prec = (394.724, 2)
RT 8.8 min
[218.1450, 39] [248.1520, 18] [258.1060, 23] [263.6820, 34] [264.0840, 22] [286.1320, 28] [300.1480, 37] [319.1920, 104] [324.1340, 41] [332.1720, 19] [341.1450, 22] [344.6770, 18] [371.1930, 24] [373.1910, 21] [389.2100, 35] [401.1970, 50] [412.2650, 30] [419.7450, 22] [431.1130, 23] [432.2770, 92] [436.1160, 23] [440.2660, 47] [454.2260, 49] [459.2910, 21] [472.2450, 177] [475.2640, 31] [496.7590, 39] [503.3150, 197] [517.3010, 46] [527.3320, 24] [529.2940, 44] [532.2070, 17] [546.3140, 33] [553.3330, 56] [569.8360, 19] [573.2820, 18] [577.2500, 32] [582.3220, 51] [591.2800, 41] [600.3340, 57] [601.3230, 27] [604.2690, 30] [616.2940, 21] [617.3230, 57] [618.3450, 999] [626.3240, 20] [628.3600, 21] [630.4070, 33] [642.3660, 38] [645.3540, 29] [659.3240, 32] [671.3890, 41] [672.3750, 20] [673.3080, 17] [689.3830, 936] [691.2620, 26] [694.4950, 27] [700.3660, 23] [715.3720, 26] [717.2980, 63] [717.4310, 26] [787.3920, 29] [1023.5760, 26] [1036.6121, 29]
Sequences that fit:
#1 VADALTKA, probability 99%
PTMs: none
Elemental formula: C34H61N9O12
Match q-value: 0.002
Precursor neutral mass: 787.433 Da
Order not shown by the fragments: K7-A8
Peak annotations:
[218.1450, 39] [y2] [248.1520, 18] [?] [258.1060, 23] [ADA internal] [263.6820, 34] [?] [264.0840, 22] [?] [286.1320, 28] [b3] [300.1480, 37] [?] [319.1920, 104] [y3] [324.1340, 41] [?] [332.1720, 19] [?] [341.1450, 22] [?] [344.6770, 18] [?] [371.1930, 24] [?] [373.1910, 21] [?] [389.2100, 35] [?] [401.1970, 50] [DALT internal] [412.2650, 30] [?] [419.7450, 22] [?] [431.1130, 23] [?] [432.2770, 92] [y4] [436.1160, 23] [?] [440.2660, 47] [?] [454.2260, 49] [?] [459.2910, 21] [?] [472.2450, 177] [?] [475.2640, 31] [?] [496.7590, 39] [?] [503.3150, 197] [y5] [517.3010, 46] [?] [527.3320, 24] [?] [529.2940, 44] [?] [532.2070, 17] [?] [546.3140, 33] [?] [553.3330, 56] [?] [569.8360, 19] [?] [573.2820, 18] [?] [577.2500, 32] [?] [582.3220, 51] [?] [591.2800, 41] [?] [600.3340, 57] [y6-H2O] [601.3230, 27] [y6-NH3] [604.2690, 30] [?] [616.2940, 21] [?] [617.3230, 57] [?] [618.3450, 999] [y6] [626.3240, 20] [?] [628.3600, 21] [?] [630.4070, 33] [?] [642.3660, 38] [?] [645.3540, 29] [?] [659.3240, 32] [?] [671.3890, 41] [?] [672.3750, 20] [?] [673.3080, 17] [?] [689.3830, 936] [y7] [691.2620, 26] [?] [694.4950, 27] [?] [700.3660, 23] [?] [715.3720, 26] [?] [717.2980, 63] [?] [717.4310, 26] [?] [787.3920, 29] [?] [1023.5760, 26] [?] [1036.6121, 29] [?]

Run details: The analysed material came from Sus scrofa domesticus. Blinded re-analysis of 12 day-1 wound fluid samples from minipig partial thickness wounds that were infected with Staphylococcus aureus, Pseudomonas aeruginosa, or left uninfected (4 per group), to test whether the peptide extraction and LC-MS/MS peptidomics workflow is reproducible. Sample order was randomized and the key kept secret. Sample conditions: material: wound fluid from dressing; time: 24 hours post infection (day 1); extract: endogenous peptides (30 kDa filtrate). The protease here was trypsin. Instrument | timsTOF HT.